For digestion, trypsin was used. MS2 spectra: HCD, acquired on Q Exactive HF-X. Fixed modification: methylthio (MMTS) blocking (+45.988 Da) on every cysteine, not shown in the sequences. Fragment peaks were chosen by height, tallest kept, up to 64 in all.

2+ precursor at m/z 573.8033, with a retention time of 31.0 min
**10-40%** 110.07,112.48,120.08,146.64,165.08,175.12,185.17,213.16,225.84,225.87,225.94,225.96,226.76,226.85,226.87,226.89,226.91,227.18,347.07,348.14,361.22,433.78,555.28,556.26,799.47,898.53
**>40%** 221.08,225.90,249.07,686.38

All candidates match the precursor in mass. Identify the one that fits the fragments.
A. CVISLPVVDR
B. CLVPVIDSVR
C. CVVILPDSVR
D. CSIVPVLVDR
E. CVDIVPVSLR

C. Matched b and y fragment ions: 3 for A, 2 for B, 7 for C, 1 for D and 3 for E.

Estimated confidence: near certain, 99%
Peaks accounted for: 175.12 y1; 185.17 internal VI-CO; 213.16 internal VI; 221.08 a2; 227.18 internal IL; 249.07 b2; 348.14 b3; 361.22 y3; 686.38 y6; 799.47 y7; 898.53 y8